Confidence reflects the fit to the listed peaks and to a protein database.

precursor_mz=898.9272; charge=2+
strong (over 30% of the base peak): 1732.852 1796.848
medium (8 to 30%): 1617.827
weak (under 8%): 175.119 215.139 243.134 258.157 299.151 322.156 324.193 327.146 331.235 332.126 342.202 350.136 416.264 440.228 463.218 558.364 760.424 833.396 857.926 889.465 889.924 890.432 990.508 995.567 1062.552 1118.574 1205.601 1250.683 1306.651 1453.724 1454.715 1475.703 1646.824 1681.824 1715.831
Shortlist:
1) DSFLASLTEPEREM[Oxidation]R	90%
Modified residues: oxidation on M14
Calculated monoisotopic mass: 1795.8411 Da
Precursor mass error: -0.7 ppm
Explained intensity: 39%
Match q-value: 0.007
Stretches of unproven order: S2-F3, A5-E9, P10-E13
Fragment annotation:
175.119,y1
258.157,y2-CH4SO
322.156,y2
332.126,b3-H2O
350.136,b3
463.218,b4
833.396,y6
889.924,precursor-H2O++
890.432,precursor-H2O++ isotope
1475.703,b13
1617.827,y14-CH4SO
1681.824,y14
1796.848,precursor

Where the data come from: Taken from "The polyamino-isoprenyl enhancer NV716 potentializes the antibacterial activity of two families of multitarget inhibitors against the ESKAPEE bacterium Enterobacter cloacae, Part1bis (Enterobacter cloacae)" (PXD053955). The specimen is from Enterobacter cloacae. Conditions of this sample: strain: ATCC 23355; material: cell lysate; extract: streptavidin enrichment of click-labelled proteins. The peptides come from proteins digested with trypsin. Instrument = Q Exactive Plus. These are deconvoluted peaks, so an ion of higher charge, the precursor included, can appear at its 1+ m/z.